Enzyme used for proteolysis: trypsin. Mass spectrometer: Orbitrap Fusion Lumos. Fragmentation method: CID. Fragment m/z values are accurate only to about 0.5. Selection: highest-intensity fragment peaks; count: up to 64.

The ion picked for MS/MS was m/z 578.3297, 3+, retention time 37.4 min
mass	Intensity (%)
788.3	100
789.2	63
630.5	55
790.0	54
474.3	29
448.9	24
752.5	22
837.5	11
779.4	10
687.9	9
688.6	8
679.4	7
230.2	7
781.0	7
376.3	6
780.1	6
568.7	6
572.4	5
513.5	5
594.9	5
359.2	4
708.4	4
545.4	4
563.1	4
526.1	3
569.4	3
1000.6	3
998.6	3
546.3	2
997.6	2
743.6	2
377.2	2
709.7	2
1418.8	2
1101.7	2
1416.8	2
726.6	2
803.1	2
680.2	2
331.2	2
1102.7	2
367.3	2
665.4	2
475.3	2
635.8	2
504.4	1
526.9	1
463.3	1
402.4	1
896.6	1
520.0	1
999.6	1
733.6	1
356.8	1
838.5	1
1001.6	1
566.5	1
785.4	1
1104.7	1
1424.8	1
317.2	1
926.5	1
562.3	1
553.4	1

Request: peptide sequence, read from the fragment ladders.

From precursor m/z 578.3297 and charge 3+, the neutral mass comes to 1731.967 Da.

b series, N-terminal residue first, counted from a proton (1.007):
b2 474.3: +473.3 = possibly D + E, or F + P, or L/I + M, or M(+15.99) + P, after taking off the terminal +229.16
b3 545.4: +71.1 = A
b4 708.4: +163.0 = Y
b5 837.5: +129.1 = E
b6 1000.6: +163.1 = Y
Beyond the last b ion, up to the whole peptide (MH+, less water): 714.4 = perhaps K(+229.16) + K(+229.16)

From these steps alone: <gap 473.3>AYEY<gap 714.4>.

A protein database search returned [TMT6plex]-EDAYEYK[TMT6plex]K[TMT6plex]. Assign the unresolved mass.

[TMT6plex]-ED accounts for the 473.3 gap (calc. 473.232).
K[TMT6plex]K[TMT6plex] accounts for the 714.4 gap (calc. 714.516).
Whole peptide: calculated 1731.965 Da, measured 1731.967.

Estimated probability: 99%
Identified fragments:
mz,ion
376.3,y1
448.9,y3++
513.5,y4++
594.9,y5++
630.5,y6++
687.9,y7++
474.3,b2
545.4,b3
708.4,b4
837.5,b5
1000.6,b6
572.4,parent-H2O+++
377.2,y1 isotope
475.3,b2 isotope
838.5,b5 isotope
1001.6,b6 isotope